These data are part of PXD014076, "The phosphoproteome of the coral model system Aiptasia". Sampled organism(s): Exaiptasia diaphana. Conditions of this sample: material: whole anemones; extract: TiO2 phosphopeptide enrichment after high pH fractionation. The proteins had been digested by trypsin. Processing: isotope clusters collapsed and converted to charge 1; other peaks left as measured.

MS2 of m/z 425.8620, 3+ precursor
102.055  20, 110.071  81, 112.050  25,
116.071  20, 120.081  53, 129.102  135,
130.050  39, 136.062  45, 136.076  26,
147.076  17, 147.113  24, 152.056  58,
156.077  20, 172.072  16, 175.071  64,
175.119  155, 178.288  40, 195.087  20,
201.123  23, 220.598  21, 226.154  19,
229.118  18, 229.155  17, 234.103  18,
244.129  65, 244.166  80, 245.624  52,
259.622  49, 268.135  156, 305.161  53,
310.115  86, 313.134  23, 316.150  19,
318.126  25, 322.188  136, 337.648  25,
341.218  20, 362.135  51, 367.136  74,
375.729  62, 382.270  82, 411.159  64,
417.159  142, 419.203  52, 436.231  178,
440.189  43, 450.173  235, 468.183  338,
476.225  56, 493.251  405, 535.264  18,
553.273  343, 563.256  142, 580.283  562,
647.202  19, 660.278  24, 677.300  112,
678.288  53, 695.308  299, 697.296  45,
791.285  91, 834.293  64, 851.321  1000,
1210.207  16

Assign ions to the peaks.
y1	175.119
y2	322.188
y3	436.231
y4	493.251
y5	580.283
y6	695.308
b3	310.115
b4	367.136
b5	468.183
y2-NH3	305.161
y3-NH3	419.203
y4-NH3	476.225
y6-H2O	677.300
b5-H2O	450.173
b6-H2O	563.256
b7-H2O	678.288
a5	440.189
internal-GN	172.072
internal-GH	195.087
internal-ID-CO	201.123
internal-ID	229.118
internal-IDS	316.150
H immonium	110.071
F immonium	120.081

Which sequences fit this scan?
1) DGHGTIDSGNFR [99%]

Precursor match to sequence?
Calculated m/z: 425.8619; error: +0.2 ppm.

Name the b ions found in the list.
b3, b4 and b5.